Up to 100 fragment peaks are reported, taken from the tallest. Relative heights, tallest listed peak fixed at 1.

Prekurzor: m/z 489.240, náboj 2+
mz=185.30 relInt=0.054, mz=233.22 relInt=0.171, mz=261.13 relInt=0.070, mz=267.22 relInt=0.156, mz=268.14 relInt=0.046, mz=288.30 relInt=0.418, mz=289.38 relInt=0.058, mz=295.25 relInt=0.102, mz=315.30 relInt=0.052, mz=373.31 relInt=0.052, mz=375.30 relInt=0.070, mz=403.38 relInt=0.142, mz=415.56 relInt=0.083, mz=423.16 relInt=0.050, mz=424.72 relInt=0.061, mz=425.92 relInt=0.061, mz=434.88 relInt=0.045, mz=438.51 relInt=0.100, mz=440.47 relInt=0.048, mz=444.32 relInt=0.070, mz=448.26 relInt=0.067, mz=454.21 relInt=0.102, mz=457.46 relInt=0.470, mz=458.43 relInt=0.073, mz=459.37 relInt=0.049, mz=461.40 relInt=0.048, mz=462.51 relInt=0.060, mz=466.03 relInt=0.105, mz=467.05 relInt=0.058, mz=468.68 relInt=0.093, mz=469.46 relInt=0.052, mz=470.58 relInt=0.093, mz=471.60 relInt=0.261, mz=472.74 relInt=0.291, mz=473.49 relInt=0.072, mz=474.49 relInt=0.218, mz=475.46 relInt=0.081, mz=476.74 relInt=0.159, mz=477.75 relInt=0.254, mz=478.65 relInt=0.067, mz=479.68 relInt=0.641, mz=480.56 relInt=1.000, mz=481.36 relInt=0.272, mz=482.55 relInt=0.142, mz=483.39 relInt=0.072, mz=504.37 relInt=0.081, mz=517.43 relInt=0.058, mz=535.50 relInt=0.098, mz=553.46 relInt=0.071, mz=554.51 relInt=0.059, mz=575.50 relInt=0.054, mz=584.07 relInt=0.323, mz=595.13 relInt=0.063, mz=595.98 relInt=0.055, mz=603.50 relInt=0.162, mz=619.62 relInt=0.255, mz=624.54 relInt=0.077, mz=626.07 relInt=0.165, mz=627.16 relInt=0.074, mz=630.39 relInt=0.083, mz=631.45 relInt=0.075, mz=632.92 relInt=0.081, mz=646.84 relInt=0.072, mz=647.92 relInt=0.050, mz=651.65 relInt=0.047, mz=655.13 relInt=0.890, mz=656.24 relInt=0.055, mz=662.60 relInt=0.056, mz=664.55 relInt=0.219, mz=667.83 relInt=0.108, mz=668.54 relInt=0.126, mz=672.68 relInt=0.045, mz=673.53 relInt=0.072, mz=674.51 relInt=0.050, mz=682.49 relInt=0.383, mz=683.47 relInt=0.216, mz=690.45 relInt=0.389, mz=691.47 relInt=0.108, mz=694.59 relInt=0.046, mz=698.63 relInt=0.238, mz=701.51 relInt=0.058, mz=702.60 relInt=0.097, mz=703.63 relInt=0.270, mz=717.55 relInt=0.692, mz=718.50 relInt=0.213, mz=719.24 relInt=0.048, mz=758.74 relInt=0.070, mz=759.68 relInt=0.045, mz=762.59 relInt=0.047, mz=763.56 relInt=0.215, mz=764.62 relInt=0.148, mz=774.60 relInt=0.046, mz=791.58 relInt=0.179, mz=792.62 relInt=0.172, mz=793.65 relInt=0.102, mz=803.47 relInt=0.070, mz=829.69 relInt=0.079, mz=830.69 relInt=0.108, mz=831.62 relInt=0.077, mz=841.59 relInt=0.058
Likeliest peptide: M[+15.9949]INEADLR
Probability correct: 99%
PTMs: oxidation on M1
Molecular formula: C39H68N12O15S
Monoisotopic mass: 976.4648 Da
Intensity explained: 28%
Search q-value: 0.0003
Precursor neutral mass: 976.465 Da
Order not shown by the fragments: none
Peak identities: y2 288.30, y3 403.38, y4 474.49, y5 603.50, y6 717.55, y7 830.69, b2 261.13, b3 375.30, b4 504.37, b5 575.50, b6 690.45, b7 803.47, a2 233.22, precursor-H2O++ 480.56, y4 M+1 475.46, b6 M+1 691.47, y6 M+1 718.50

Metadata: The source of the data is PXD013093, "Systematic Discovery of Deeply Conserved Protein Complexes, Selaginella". Sample origin: Selaginella moellendorffii. Co-fractionation mass spectrometry of a native protein extract from the spike moss Selaginella moellendorffii to discover conserved protein complexes. One extract from green tissue was separated by size exclusion chromatography and by a triple-column ion exchange series, and each fraction was analysed by LC-MS/MS. Proteolytic enzyme: trypsin. Instrument for these spectra: Orbitrap Fusion Lumos. MS2 resolution: low (0.5 m/z tolerance).